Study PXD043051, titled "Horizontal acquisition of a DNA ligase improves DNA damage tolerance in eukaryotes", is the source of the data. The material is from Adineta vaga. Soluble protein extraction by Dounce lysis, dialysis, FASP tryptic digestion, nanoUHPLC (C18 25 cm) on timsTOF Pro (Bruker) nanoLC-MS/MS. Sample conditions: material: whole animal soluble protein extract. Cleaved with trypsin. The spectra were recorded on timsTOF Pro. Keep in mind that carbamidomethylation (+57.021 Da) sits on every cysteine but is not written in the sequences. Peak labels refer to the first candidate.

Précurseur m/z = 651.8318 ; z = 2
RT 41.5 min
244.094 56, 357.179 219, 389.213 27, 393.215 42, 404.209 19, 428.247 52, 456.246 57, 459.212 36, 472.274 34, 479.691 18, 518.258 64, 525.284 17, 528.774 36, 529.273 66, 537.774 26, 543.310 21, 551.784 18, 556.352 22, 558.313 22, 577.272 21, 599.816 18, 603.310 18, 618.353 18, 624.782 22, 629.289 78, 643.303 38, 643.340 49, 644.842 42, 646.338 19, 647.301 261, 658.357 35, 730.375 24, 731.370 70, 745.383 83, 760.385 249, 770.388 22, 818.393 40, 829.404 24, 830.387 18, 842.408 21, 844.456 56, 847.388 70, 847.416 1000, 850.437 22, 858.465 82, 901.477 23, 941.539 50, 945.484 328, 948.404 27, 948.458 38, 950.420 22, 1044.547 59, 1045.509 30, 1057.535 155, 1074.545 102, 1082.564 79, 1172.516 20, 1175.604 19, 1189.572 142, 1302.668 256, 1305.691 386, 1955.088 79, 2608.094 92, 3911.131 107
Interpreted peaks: y3 389.213 | y4 518.258 | y5 647.301 | y6 760.385 | y7 847.416 | y9 1074.545 | y9²⁺ 537.774 | y10 1189.572 | b3 357.179 | b4 456.246 | y5-H2O 629.289 | y7-H2O 829.404 | y7-NH3 830.387 | y9-H2O²⁺ 528.774 | internal DQ 244.094 | internal SIEE 459.212
Sequence: IDQVSIEEVDR
Match confidence: 0.99
Calculated mass: 1301.6463 Da
Bond coverage: 8 of 10
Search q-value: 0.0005
Precursor neutral mass: 1301.649 Da
Residues whose order the peaks leave open: V9-R11